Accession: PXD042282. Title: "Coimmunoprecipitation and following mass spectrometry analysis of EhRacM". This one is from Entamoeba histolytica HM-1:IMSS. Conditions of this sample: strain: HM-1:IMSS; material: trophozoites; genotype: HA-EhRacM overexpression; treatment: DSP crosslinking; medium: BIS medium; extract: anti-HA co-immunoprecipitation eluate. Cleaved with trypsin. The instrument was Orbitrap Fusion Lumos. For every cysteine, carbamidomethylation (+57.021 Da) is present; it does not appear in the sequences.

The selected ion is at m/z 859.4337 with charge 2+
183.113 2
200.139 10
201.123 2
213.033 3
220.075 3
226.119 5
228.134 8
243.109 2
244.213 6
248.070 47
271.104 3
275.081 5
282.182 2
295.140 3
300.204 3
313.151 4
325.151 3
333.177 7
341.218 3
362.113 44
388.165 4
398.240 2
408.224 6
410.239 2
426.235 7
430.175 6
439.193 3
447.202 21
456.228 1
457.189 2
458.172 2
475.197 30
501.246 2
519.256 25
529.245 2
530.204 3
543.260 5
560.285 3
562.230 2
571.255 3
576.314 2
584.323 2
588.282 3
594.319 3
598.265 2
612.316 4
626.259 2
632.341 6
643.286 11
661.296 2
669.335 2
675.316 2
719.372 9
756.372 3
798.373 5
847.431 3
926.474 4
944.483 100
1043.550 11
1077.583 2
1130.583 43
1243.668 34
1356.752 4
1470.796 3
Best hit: SCNIISVPQSIWGEK - 0.99
Modifications: only the fixed ones
Calculated monoisotopic mass: 1716.8505 Da
Matched intensity: 85%
Bonds covered: 11 of 14
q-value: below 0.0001
Order taken from the database: S1-C2, G13-K15
Labelled peaks: {"y3": 333.177, "y4": 519.256, "y5": 632.341, "y6": 719.372, "y7": 847.431, "y8": 944.483, "y9": 1043.550, "y10": 1130.583, "y11": 1243.668, "y12": 1356.752, "y13": 1470.796, "b2": 248.070, "b3": 362.113, "b4": 475.197, "b5": 588.282, "b6": 675.316, "y4-H2O": 501.246, "y8-H2O": 926.474, "b4-H2O": 457.189, "b4-NH3": 458.172, "b5-NH3": 571.255, "b7-H2O": 756.372, "a2": 220.075, "a4": 447.202, "a5": 560.285, "int(IS-H2O)": 183.113, "int(NI-CO)": 200.139, "int(IS)": 201.123, "int(PQ)": 226.119, "int(NI)": 228.134, "int(CN)": 275.081, "int(PQS-H2O)": 295.140, "int(PQS)": 313.151, "int(NII)": 341.218, "int(CNI)": 388.165, "int(PQSI)": 426.235, "int(PQSIW)": 612.316, "int(PQSIWG)": 669.335}